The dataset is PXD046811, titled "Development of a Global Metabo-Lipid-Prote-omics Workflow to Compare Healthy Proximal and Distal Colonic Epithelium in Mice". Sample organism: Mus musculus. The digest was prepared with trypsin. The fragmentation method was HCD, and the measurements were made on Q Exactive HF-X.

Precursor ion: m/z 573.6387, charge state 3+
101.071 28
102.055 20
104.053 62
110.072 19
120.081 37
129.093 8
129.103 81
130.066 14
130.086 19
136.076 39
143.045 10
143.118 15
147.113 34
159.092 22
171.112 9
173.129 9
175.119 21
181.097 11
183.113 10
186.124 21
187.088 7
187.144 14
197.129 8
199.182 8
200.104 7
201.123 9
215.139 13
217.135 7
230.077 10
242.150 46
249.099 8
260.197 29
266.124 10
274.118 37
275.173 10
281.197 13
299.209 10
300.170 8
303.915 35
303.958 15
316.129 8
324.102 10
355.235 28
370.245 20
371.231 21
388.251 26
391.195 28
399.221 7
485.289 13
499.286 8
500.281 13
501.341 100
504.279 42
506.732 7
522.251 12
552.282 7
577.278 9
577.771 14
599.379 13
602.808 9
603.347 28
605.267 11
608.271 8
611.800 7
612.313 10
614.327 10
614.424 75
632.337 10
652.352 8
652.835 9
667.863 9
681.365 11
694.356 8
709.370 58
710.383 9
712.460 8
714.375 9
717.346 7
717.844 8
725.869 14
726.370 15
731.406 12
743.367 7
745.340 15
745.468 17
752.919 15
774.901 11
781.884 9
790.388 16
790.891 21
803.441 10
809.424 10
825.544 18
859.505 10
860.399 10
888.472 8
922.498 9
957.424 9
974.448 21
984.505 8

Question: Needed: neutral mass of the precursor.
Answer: Multiplying (m/z − 1.00728) by 3 gives a neutral mass of 1717.894 Da.

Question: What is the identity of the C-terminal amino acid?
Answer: That is lysine (K).

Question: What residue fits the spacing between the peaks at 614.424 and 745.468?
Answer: Gap of 131.044 observed, consistent with residue mass 131.040 for methionine (M).

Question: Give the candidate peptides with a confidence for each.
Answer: GKLWEMDNMLIQIK [near certain, 99%]

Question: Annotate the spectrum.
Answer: y1 = 147.113; y2 = 260.197; y3 = 388.251; y4 = 501.341; y5 = 614.424; y6 = 745.468; y7 = 859.505; b2 = 186.124; b3 = 299.209; b4 = 485.289; b5 = 614.327; b7 = 860.399; b8 = 974.448; y1-H2O = 129.103; y1-NH3 = 130.086; y3-H2O = 370.245; y3-NH3 = 371.231; b3-H2O = 281.197; b8-NH3 = 957.424; int. LIQ = 355.235; immonium Q = 101.071; immonium E = 102.055; immonium M = 104.053; immonium W = 159.092

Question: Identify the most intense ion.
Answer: At m/z 501.341 the ion is y4, which denotes the last 4 residues (IQIK), charge 1+.

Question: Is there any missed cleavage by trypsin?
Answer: After K2; 1 in total.